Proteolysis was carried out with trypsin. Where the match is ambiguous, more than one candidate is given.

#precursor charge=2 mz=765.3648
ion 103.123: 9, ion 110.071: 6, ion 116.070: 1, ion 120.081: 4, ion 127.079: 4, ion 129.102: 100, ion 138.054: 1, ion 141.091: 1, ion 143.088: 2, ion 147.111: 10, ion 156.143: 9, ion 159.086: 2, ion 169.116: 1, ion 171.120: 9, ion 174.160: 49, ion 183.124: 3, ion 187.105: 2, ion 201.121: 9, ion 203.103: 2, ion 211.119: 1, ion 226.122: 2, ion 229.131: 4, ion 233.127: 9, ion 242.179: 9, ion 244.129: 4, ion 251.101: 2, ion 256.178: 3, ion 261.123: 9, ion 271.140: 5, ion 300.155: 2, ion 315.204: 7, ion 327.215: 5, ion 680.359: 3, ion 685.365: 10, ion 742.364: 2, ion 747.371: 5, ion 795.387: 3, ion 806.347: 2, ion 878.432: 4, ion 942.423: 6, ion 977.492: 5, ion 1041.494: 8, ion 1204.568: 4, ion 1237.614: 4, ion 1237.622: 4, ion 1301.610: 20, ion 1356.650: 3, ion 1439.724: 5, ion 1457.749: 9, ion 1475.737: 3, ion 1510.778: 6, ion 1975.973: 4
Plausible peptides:
- EVPYVM[+15.9949]DTTYPAK (99%)
Calculated mass: 1528.7119 Da
Matched intensity: 46%
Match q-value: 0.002
Measured neutral mass: 1528.715 Da
Marked peaks: y1 +K at 147.111, y3 +PA at 315.204, y6 +TTY at 680.359, y7 +D at 795.387, y8 +M[+15.9949] at 942.423, y9 +V at 1041.494, y10 +Y at 1204.568, y11 +P at 1301.610, y1-H2O at 129.102, y8-CH4SO at 878.432, y9-CH4SO at 977.492, y11-CH4SO at 1237.614, a2 at 201.121